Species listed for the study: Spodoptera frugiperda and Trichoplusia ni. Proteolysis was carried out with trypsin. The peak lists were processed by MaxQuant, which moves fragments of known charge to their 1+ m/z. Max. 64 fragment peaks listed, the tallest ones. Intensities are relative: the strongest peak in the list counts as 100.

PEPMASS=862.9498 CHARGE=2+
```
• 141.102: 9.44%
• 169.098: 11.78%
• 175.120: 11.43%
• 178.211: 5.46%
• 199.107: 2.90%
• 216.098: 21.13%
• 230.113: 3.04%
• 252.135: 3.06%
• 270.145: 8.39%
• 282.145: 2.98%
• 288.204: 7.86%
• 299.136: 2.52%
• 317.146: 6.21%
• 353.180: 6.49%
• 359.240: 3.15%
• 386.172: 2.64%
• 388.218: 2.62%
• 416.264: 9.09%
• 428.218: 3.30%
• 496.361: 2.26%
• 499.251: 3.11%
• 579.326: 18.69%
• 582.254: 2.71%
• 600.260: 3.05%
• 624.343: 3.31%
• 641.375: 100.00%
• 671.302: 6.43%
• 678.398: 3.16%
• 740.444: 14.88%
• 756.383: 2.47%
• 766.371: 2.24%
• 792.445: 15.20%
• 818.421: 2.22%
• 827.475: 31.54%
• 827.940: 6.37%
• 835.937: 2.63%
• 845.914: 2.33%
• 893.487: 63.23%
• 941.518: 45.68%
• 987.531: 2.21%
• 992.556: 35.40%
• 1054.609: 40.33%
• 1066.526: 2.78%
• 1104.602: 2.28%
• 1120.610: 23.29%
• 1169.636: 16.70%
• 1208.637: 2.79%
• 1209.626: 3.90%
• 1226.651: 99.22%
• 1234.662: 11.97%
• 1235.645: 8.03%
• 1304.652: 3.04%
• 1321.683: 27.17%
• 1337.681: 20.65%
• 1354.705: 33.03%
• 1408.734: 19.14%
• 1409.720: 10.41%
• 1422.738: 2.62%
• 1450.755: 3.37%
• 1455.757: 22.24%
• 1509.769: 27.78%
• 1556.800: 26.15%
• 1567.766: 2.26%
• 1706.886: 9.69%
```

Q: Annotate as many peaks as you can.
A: 175.120 y1; 288.204 y2; 359.240 y3; 641.375 y6; 740.444 y7; 827.475 y8; 941.518 y9; 1054.609 y10; 1169.636 y11; 1226.651 y12; 1354.705 y13; 1455.757 y14; 1556.800 y15; 169.098 b2; 270.145 b3; 499.251 b5; 671.302 b7; 624.343 y6-NH3; 1208.637 y12-H2O; 1209.626 y12-NH3; 1337.681 y13-NH3; 818.421 y16-H2O^2+; 252.135 b3-H2O; 353.180 b4-H2O; 766.371 b8-H2O; 1066.526 b11-H2O; 141.102 a2; 199.107 int. PT; 230.113 int. TQ; 428.218 int. PTTQ; 600.260 int. PTTQGD

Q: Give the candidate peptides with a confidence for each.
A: APTTQGDLNSVPNAAIR [99%]

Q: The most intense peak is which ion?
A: The peak at m/z 641.375 comes from y6, that is, the last 6 residues (PNAAIR), charge 1+.